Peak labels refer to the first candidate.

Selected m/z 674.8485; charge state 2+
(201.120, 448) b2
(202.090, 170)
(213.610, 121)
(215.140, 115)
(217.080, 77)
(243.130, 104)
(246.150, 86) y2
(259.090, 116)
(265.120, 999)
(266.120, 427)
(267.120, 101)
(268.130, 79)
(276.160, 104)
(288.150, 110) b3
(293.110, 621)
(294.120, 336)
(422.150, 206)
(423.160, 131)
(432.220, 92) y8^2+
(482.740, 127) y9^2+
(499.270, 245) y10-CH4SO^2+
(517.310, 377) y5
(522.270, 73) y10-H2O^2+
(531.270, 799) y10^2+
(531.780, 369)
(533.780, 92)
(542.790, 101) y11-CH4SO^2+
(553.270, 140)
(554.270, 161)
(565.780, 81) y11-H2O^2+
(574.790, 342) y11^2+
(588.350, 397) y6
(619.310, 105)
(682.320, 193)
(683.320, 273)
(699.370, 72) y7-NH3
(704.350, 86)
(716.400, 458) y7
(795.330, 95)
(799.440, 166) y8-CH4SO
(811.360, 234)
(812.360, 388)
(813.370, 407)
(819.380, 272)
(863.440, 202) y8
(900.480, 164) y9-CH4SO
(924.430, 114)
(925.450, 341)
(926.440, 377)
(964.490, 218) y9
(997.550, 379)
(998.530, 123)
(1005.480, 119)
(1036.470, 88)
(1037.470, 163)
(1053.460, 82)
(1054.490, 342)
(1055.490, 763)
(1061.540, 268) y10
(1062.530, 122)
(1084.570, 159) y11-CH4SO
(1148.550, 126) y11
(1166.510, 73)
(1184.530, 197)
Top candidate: SLSPTM(ox)QAGTIAR
Confidence: 0.99
Modified residues: oxidation on M6 | Chemical formula: C55H97N17O20S | Matched intensity: 34% | Bonds covered: 8 of 12 | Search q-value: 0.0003 | Protein match: Dihydrolipoyllysine-residue acetyltransferase component of pyruvate dehydrogenase complex, mitochondrial (Dlat, P08461) | Protein positions: 89-101 | Organism: Rattus norvegicus | Observed mass: 1347.682 Da

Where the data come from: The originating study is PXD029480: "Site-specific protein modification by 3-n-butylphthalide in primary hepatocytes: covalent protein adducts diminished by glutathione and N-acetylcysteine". Species of origin: Rattus norvegicus. The study compares the hepatotoxicity of 3-n-butylphthalide and its major metabolites in primary human and rat hepatocytes, and maps covalent protein adducts formed by the reactive metabolite 3-OH-NBP. It also tests whether glutathione or N-acetylcysteine reduces these adducts. The single deposited run appears to be a control sample from rat hepatocytes. The proteins were cleaved with trypsin. The instrument in this experiment was Q Exactive HF-X.